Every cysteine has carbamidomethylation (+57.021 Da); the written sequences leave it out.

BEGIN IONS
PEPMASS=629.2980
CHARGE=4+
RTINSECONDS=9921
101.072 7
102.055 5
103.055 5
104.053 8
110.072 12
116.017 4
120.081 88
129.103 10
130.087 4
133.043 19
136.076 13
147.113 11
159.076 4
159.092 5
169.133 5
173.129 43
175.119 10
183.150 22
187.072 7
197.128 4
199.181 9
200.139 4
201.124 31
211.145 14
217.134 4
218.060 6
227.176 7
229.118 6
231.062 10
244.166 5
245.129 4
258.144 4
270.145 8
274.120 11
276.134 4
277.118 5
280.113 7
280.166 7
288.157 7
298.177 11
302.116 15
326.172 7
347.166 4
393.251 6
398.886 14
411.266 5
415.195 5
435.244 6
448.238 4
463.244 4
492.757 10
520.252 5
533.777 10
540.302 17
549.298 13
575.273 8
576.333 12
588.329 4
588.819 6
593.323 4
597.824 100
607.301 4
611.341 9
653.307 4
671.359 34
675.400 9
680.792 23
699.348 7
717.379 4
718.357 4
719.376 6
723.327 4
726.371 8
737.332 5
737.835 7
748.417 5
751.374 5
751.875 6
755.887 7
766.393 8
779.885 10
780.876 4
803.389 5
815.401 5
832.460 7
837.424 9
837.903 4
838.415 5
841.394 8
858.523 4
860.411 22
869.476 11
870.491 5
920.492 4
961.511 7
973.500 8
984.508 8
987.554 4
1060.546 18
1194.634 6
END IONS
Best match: PLSIEADDN[Deamidated]GCFPLDGHVLCRK - 0.98
Calculated mass: 2513.1679 Da | Share of listed intensity explained: 63% | Backbone bonds with an ion: 18 of 21 | Taxon: Homo sapiens | Precursor neutral mass: 2513.163 Da | Residues the ladder does not order: P1-L2, G16-H17, C20-R21
Identified fragments: 102.06 -> immonium E, 110.07 -> immonium H, 120.08 -> immonium F, 129.10 -> y1-H2O, 130.09 -> y1-NH3, 133.04 -> immonium C(cam), 147.11 -> y1, 159.08 -> internal AD-CO, 173.13 -> internal LS-CO, 183.15 -> a2, 187.07 -> internal AD, 201.12 -> internal LS, 211.15 -> b2, 217.13 -> internal FP-CO, 218.06 -> internal GC, 229.12 -> internal LD, 231.06 -> internal DD, 245.13 -> internal FP, 274.12 -> internal LC, 280.17 -> b3-H2O, 298.18 -> b3, 326.17 -> internal PLD, 393.25 -> b4-H2O, 398.89 -> y10+++, 411.27 -> b4, 435.24 -> y7++, 463.24 -> y3, 492.76 -> y8++, 520.25 -> internal PLDGH, 540.30 -> b5, 549.30 -> y9++, 576.33 -> y4, 588.82 -> y10-H2O++, 597.82 -> y10++, 611.34 -> b6, 671.36 -> y11++, 675.40 -> y5, 726.37 -> b7, 751.37 -> y12++, 751.88 -> y12++ 13C, 779.89 -> y13++, 841.39 -> b8, 869.48 -> y7, 984.51 -> y8, 1194.63 -> y10

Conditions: Sample source (organism): Homo sapiens. Recorded for this sample: material: cells; extract: HLA class I bound peptides (immunoprecipitation); fraction: SCX fraction 2. Frag. method: HCD.